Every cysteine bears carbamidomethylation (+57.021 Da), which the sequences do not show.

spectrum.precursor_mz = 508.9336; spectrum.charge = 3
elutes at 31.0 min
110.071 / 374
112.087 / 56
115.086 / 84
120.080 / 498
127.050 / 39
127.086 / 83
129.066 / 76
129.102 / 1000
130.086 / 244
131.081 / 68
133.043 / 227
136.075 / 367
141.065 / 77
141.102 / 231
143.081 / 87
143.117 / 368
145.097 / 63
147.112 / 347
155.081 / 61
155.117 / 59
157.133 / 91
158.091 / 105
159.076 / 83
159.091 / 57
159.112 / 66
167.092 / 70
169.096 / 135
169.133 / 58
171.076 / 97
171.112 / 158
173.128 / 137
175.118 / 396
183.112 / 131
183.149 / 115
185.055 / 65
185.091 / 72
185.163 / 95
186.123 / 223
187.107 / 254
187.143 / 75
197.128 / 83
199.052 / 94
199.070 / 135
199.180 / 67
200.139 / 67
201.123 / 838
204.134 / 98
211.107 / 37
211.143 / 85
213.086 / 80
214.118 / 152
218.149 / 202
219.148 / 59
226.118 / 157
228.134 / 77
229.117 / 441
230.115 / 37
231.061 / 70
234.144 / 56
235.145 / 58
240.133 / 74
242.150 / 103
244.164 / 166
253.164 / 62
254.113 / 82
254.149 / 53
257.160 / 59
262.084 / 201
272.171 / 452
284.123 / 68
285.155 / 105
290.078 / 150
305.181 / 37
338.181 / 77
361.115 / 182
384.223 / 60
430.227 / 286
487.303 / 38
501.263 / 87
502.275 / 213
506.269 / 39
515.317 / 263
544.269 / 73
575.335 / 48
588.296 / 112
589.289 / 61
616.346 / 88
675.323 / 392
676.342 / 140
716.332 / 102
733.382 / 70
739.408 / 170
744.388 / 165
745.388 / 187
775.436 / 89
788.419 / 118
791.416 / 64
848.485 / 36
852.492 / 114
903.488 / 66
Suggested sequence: CEAVNVISHPLASK [99%]
Modified residues: only the fixed ones | Chemical formula: C65H109N19O21S | Calculated monoisotopic mass: 1523.7766 Da | Precursor error: +1.5 ppm | Matched intensity: 30% | Source protein: H/ACA ribonucleoprotein complex subunit 2 (PTTT1_LOCUS7665, A0A8J9X1T8) | Position in protein: 17-30 | Observed mass: 1523.779 Da | Stretches of unproven order: C1-E2, V4-V6, S8-H9, P10-L11
Annotated peaks: 147.112 is y1, 234.144 is y2, 305.181 is y3, 515.317 is y5, 739.408 is y7, 852.492 is y8, 290.078 is b2, 361.115 is b3, 129.102 is y1-H2O, 130.086 is y1-NH3, 201.123 is y4-NH3^2, 133.043 is a1, 262.084 is a2, 285.155 is internal-AVN, 338.181 is internal-ISH, 384.223 is internal-AVNV, 110.071 is immonium H

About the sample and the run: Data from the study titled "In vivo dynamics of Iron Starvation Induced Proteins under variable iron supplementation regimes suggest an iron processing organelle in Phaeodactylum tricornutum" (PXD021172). Source organism: Phaeodactylum tricornutum. Experimental condition: material: cells. The proteins underwent trypsin digestion. Acquisition was done on Q Exactive Plus.